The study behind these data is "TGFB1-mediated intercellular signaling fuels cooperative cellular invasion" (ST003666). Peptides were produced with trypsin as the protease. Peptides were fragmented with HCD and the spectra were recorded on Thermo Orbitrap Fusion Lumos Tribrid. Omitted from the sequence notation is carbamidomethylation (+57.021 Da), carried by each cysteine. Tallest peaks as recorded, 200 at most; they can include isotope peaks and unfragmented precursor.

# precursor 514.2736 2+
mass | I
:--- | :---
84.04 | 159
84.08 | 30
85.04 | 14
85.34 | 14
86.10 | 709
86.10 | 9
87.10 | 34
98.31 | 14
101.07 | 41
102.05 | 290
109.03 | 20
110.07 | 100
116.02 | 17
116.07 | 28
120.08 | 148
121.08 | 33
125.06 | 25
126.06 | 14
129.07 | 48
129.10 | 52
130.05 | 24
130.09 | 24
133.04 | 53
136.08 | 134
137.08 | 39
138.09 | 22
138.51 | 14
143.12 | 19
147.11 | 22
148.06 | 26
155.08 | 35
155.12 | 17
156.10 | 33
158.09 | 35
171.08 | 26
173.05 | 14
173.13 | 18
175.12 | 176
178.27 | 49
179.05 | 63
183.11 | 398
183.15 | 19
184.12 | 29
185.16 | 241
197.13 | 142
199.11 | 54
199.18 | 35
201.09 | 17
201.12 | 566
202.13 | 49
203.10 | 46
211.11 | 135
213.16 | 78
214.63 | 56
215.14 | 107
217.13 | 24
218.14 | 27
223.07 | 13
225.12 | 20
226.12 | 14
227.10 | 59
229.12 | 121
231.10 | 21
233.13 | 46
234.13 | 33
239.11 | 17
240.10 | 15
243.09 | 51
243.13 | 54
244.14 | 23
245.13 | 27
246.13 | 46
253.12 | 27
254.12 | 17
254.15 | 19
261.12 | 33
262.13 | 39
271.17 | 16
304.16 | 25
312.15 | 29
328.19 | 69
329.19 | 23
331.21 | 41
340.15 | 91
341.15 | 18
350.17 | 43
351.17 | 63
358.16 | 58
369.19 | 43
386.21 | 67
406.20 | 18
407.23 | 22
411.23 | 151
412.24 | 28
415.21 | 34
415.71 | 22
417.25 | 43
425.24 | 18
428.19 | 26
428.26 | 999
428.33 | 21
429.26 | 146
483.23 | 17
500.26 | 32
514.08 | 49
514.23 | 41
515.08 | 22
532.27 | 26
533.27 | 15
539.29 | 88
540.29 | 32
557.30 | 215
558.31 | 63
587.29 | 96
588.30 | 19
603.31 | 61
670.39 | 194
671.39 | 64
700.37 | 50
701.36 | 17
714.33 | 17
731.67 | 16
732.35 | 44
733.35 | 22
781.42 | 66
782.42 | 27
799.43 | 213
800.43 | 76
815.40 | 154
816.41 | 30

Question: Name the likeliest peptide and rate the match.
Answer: EVEIEPGVR - very strong

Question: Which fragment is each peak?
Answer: 84.04 imm. E-H2O, 86.10 imm. L/I, 87.10 imm. L/I 13C, 102.05 a1, 155.08 internal PG, 158.09 y1-NH3, 175.12 y1, 199.11 internal EP-CO, 201.12 a2, 202.13 a2 13C, 211.11 b2-H2O, 214.63 y4++, 215.14 internal EI-CO, 225.12 internal EI-H2O, 227.10 internal EP, 229.12 b2, 243.13 internal EI, 254.15 internal PGV, 331.21 y3, 340.15 b3-H2O, 358.16 b3, 411.23 y4-NH3, 412.24 y4-NH3 13C, 428.26 y4, 429.26 y4 13C, 539.29 y5-H2O, 557.30 y5, 558.31 y5 13C, 670.39 y6, 671.39 y6 13C, 781.42 y7-H2O, 782.42 y7-H2O 13C, 799.43 y7, 800.43 y7 13C

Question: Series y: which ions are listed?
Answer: y1, y3, y4, y5, y6 and y7.